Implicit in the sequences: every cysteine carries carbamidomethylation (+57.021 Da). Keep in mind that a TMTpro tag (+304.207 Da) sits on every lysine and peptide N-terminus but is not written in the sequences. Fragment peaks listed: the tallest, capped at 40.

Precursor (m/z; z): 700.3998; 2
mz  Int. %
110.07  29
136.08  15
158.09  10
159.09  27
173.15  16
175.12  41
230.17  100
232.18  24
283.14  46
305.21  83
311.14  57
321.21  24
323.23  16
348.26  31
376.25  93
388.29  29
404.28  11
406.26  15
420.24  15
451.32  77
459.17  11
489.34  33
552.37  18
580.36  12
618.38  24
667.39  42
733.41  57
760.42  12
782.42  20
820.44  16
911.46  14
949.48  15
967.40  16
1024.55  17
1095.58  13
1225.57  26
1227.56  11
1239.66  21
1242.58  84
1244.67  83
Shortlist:
1. ALEDSEK 99%
Molecular formula: C48[13C]14H104N10[15N]4O21
Calculated monoisotopic mass: 1398.7852 Da
Precursor mass error: -0.1 ppm
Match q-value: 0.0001
Residues the ladder does not order: none
Interpreted peaks:
b1 376.25
whole tag 305.21
y1 451.32
b4 733.41
y3 667.39
b2 489.34
a1 348.26
b3 618.38
y4 782.42
y6 1024.55
b5 820.44
b6 949.48
y5 911.46
y2 580.36

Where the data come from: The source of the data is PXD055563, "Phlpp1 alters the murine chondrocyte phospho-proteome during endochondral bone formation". Sample organism: Mus musculus. The protease here was trypsin. Acquired on Orbitrap Fusion Lumos.